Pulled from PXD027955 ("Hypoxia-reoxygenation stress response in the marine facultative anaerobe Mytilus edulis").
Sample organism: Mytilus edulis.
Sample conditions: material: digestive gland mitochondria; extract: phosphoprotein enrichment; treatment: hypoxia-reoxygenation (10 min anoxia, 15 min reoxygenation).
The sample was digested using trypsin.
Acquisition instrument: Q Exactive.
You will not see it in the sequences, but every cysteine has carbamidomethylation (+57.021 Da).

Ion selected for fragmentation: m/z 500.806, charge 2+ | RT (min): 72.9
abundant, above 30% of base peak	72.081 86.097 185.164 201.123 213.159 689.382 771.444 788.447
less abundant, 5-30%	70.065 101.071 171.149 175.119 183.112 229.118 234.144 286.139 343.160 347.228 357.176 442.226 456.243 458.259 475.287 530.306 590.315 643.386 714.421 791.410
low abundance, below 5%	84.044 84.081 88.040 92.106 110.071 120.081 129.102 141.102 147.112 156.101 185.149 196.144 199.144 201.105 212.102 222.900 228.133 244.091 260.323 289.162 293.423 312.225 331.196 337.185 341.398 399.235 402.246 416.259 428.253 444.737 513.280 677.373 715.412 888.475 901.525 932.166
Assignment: VLVVDQLSK, probability 99%
Modified residues: none; Explained intensity: 71%; Cleavages seen: 8 of 8; Precursor neutral mass: 999.597 Da; Stretches of unproven order: none
Identified fragments:
ion	m/z
immonium V	72.08
immonium Q-NH3	84.04
immonium K-NH3	84.08
immonium L/I	86.10
immonium D	88.04
immonium Q	101.07
y1-H2O	129.10
y1	147.11
internal VV-CO	171.15
internal LS-H2O	183.11
a2	185.16
internal VV	199.14
internal LS	201.12
b2	213.16
y2	234.14
internal DQ	244.09
b3	312.23
internal VDQ	343.16
y3	347.23
internal DQL	357.18
internal VVDQ	442.23
internal VDQL	456.24
y4-NH3	458.26
y4	475.29
y5	590.32
y6	689.38
y7	788.45
y8	901.53